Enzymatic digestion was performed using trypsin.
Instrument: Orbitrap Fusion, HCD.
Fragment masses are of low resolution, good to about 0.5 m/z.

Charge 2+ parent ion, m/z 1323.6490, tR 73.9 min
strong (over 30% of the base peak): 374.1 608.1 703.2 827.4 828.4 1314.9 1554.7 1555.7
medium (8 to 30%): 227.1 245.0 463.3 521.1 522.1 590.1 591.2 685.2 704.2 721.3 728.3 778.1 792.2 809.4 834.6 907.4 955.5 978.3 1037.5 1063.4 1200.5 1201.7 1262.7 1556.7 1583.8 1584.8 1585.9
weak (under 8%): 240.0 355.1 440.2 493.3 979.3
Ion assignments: y_4 = 463.3 | y_8 = 827.4 | y_9 +K = 955.5 | y_12 +SSA = 1200.5 | y_15 +PEQ = 1554.7 | y_15 2+ = 778.1 | y_16 2+ +L = 834.6 | y_21 2+ = 1063.4 | b_4 = 522.1 | b_9 = 979.3 | y_8-H2O = 809.4 | precursor-H2O 2+ = 1314.9 | y_8 M+1 = 828.4 | y_15 M+1 = 1555.7
Top candidate: [Carbamyl]-SDEFSLADALPEQSSAKPPAVTNTK - 25%
Precursor neutral mass: 2645.283 Da